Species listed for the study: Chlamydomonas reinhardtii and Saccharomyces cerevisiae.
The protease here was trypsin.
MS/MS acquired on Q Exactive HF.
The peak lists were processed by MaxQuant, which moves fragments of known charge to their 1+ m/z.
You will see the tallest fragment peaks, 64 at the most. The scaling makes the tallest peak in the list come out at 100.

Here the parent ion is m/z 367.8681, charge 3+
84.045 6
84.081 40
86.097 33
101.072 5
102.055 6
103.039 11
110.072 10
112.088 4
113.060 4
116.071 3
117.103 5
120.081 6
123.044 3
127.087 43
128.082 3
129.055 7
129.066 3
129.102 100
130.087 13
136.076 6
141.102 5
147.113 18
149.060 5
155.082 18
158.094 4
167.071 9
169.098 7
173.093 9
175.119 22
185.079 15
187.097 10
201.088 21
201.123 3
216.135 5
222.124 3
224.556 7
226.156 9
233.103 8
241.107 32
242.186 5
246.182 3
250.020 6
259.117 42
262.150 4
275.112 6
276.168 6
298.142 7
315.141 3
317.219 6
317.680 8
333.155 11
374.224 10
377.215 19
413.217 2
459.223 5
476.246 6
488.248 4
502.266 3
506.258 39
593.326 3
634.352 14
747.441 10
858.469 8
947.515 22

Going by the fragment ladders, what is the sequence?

The precursor m/z of 367.8681 at charge 3+ translates to a neutral mass of 1100.582 Da.

From the C-terminus, the y series, with water plus one proton (19.018) as its origin:
y1 175.119: +156.101 = R
y2 276.168: +101.049 = T
y3 377.215: +101.047 = T
y4 506.258: +129.043 = E
y5 634.352: +128.094 = K
y6 747.441: +113.089 = L/I
y8 947.515: +200.074 = a gap (could be A + E, in either order)
Last y ion to whole peptide (MH+): 154.07 = a gap (could be G + P, in either order)

What the steps support is <154.07><200.074>LKETTR; they leave the rest open. L = Leu or Ile.

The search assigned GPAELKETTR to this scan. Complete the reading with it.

Gap 154.07 -> GP (154.074)
Gap 200.074 -> AE (200.080)
Whole peptide: calculated 1100.583 Da, measured 1100.582.

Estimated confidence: 99%
Peak assignments: 175.12: y1 | 276.17: y2 | 377.22: y3 | 506.26: y4 | 634.35: y5 | 317.68: y5++ | 747.44: y6 | 374.22: y6++ | 947.52: y8 | 155.08: b2 | 158.09: y1-NH3 | 488.25: y4-H2O | 858.47: y7-H2O | 127.09: a2 | 298.14: internal PAE | 84.05: imm E-H2O | 84.08: imm K-NH3 | 86.10: imm L/I | 102.06: imm E | 112.09: imm R-NH3